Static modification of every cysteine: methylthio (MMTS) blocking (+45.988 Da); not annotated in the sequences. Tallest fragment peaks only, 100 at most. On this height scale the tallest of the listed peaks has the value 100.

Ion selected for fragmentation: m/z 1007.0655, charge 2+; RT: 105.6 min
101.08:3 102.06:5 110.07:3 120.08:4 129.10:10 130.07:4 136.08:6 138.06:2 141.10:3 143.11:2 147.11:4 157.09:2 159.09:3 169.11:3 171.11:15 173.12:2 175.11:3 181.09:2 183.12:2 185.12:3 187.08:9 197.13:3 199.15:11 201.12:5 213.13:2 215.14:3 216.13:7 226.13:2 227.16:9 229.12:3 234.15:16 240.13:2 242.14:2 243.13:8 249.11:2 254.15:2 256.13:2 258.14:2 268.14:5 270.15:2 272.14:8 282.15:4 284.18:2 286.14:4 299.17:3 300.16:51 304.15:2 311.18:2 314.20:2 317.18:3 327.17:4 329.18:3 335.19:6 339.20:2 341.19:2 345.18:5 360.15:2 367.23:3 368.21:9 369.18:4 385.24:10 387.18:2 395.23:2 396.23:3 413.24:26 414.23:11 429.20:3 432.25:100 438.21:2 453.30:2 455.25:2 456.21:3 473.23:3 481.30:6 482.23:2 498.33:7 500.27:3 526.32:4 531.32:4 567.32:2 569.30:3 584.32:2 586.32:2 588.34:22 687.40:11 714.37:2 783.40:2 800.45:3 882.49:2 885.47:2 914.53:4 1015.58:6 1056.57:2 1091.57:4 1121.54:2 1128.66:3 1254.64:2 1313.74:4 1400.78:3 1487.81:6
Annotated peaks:
y(4): 432.25
b(3): 300.16
b(4): 413.24
y(6): 588.34
y(2): 234.15
b(2): 171.11
y(4)-H2O: 414.23
y(7): 687.40
a(4): 385.24
internal-EL: 243.13
y(15): 1487.81
y(3): 335.19
y(10): 1015.58
E immonium: 102.06
internal-LSSG: 345.18
y(1): 147.11
y(5): 531.32
y(13): 1313.74
y(9): 914.53
internal-PTS: 286.14
y(14): 1400.78
y(11): 1128.66
y(3)-H2O: 317.18
internal-LT: 215.14
internal-LTN: 329.18
b(4)-H2O: 395.23
b(9): 885.47
internal-SSGQ: 360.15
Sequence: LGELLSSGQLTNIVGVPTSK, probability 99%
PTMs: none; Formula: C88H153N23O30; Calculated monoisotopic mass: 2012.1154 Da; Mass error: +0.5 ppm; Intensity explained: 58%; Bonds covered: 16 of 19; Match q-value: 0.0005; Precursor neutral mass: 2012.116 Da; Order not fixed by the main ion series: L1-G2, G8-Q9, N12-I13

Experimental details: Sample source (organism): Solanum tuberosum. Experimental condition: material: tuber tissue. The digestion used trypsin. Acquisition was done on Q Exactive.